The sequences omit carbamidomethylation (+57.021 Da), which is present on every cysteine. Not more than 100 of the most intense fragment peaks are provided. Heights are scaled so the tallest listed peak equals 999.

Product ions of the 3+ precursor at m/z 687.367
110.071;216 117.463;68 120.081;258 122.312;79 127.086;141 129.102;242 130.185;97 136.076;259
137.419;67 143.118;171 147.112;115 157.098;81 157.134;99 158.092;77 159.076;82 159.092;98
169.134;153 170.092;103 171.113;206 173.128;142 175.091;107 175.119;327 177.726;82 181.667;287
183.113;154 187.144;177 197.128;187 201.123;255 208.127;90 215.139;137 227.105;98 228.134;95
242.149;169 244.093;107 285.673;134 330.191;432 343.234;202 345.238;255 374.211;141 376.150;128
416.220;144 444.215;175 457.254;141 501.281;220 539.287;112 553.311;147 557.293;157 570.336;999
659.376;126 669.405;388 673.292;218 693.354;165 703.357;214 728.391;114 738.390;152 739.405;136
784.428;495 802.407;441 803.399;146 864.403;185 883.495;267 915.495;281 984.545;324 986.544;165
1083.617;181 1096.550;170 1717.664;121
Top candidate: VAAAGFDTMLVTVDVPVAGAR
Probability: 99%
Also possible: none
Modified residues: none; Intensity explained: 36%; Bond coverage: 11 of 20; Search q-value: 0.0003; From protein: Putative L-lactate dehydrogenase (lldD, P9WND5); Species: Mycobacterium tuberculosis; Residues the ladder does not order: V1-A2, A4-M9, P16-V17, A18-A20
Fragment annotation:
570.336	y6
784.428	y8
669.405	y7
175.119	y1
984.545	y10
883.495	y9
120.081	imm. F
171.113	b2
864.403	b9
1083.617	y11
143.118	a2
242.149	b3
553.311	y6-17
374.211	y4
285.673	y6^2
228.134	int. VAG
158.092	y1-17

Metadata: The material is from Mycobacterium tuberculosis H37Rv. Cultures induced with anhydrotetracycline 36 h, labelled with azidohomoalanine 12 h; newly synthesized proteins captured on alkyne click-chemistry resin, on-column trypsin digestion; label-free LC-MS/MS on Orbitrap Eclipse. For digestion, trypsin was used. Acquisition instrument: Orbitrap Eclipse.